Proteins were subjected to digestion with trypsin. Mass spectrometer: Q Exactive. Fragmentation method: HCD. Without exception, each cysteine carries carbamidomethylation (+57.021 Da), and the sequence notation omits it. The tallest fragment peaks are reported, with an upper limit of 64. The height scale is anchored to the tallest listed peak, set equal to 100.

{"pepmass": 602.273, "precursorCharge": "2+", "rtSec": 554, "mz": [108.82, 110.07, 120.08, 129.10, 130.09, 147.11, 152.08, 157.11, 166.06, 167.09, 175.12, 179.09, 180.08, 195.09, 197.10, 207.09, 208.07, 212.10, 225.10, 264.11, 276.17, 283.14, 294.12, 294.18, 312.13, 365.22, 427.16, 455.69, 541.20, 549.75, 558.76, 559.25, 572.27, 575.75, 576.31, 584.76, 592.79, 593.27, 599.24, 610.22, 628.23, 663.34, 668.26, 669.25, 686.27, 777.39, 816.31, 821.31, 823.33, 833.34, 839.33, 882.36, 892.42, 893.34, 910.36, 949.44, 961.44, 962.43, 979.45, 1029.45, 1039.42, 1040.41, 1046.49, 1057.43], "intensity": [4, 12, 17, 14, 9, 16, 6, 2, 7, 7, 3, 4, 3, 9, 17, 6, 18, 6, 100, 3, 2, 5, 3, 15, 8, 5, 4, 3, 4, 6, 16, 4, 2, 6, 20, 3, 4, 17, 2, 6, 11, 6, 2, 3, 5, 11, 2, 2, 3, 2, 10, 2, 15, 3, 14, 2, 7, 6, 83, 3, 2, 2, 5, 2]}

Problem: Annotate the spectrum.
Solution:
y1+ +K	147.11
y2+ +F	294.18
y3+ +A	365.22
y5+ +PN	576.31
y6+ +S	663.34
y7+ +N	777.39
y9+ +SD	979.45
y10++ +H	558.76
b2+ +SH	225.10
b3+ +S	312.13
b4+ +D	427.16
b5+ +N	541.20
b6+ +S	628.23
b8+ +PN	839.33
b9+ +A	910.36
b9++	455.69
b10+ +F	1057.43
y1-H2O+	129.10
y1-NH3+	130.09
y2-H2O+	276.17
y9-H2O+	961.44
y9-NH3+	962.43
y10-H2O++	549.75
b2-H2O+	207.09
b3-H2O+	294.12
b6-H2O+	610.22
b8-H2O+	821.31
b9-NH3+	893.34
b10-H2O+	1039.42
b10-NH3+	1040.41
a2+	197.10
a9+	882.36
int PN	212.10
int PNA	283.14
imm H	110.07
imm F	120.08

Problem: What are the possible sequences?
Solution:
1) SHSDNSPNAFK [0.99]